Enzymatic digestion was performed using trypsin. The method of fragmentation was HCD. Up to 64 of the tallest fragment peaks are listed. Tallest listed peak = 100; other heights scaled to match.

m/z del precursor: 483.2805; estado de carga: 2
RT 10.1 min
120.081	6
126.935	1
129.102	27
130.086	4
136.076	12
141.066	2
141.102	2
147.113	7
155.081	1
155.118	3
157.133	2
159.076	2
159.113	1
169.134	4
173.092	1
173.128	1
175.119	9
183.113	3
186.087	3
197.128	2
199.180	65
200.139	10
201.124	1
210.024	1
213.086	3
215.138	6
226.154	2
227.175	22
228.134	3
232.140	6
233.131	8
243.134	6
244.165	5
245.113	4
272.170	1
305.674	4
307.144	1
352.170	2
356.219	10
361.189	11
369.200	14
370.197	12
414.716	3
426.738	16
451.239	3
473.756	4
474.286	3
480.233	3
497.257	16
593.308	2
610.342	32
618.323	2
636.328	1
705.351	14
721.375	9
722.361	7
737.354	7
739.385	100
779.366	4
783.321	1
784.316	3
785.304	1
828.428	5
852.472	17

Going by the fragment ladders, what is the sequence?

The precursor ion (m/z 483.2805, charge 2+) has a neutral mass of 964.546 Da.

y series | from C-terminus | start H2O + H+ (19.018):
y1 175.119: +156.101 = R
y2 232.140: +57.021 = G
y3 369.200: +137.060 = H
y4 497.257: +128.057 = Q
y5 610.342: +113.085 = L/I
y6 739.385: +129.043 = E
y7 852.472: +113.087 = L/I
Taking the last y ion from MH+ leaves 113.08 = L/I

b-ion ladder, read starting at the N-terminus, from a single proton (1.007):
b2 227.175: +226.168 = perhaps L/I + L/I
b3 356.219: +129.044 = E

So the match is IIEIQHGR, and its mass works out to 964.545 Da. These steps cannot tell L from I.

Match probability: 99%
Marked peaks:
739.385  y6
199.180  a2
610.342  y5
227.175  b2
852.472  y7
497.257  y4
426.738  y7²⁺
369.200  y3
370.197  y6²⁺
361.189  y6-H2O²⁺
356.219  b3
721.375  y6-H2O
175.119  y1
722.361  y6-NH3
243.134  IE internal
232.140  y2
215.138  IE-CO internal
305.674  y5²⁺
480.233  y4-NH3
352.170  y3-NH3